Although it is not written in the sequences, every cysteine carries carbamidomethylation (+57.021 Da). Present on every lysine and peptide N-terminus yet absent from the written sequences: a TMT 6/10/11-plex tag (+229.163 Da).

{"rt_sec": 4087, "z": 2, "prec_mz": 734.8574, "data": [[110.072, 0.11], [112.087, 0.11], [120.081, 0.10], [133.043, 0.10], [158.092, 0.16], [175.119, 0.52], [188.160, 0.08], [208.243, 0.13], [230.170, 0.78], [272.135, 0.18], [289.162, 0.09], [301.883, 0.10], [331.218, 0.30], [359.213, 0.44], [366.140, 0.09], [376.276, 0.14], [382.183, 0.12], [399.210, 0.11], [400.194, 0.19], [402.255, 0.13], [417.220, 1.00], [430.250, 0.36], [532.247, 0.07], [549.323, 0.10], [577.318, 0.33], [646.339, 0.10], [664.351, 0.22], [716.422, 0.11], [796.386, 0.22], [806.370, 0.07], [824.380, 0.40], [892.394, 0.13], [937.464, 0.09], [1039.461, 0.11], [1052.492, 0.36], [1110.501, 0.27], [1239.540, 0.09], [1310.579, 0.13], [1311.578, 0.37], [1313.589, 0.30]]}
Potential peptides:
#1 EAFSCIDQNR 99%
Mass error: +1.6 ppm | Intensity explained: 80% | Backbone bonds with an ion: 9 of 9 | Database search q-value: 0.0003 | Organism: Mus musculus | Neutral mass: 1467.700 Da | Order not shown by the fragments: none
Fragment matches:
112.09	imm. R-NH3
120.08	imm. F
133.04	imm. C(cam)
158.09	y1-NH3
175.12	y1
230.17	tag ion
272.14	y2-NH3
289.16	y2
331.22	a1
359.21	b1
399.21	y3-H2O
400.19	y3-NH3
402.26	a2
417.22	y3
430.25	b2
532.25	y4
549.32	a3
577.32	b3
646.34	b4-H2O
664.35	b4
796.39	a5
806.37	b5-H2O
824.38	b5
892.39	y7
937.46	b6
1039.46	y8
1052.49	b7
1110.50	y9

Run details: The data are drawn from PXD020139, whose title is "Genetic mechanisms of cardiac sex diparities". Source species: Mus musculus. Recorded for this sample: material: heart; mixed conditions: sexes and strains or genotypes in one TMT set; fraction: 3. Protease: trypsin. Spectra were acquired by HCD fragmentation; the instrument was Q Exactive HF.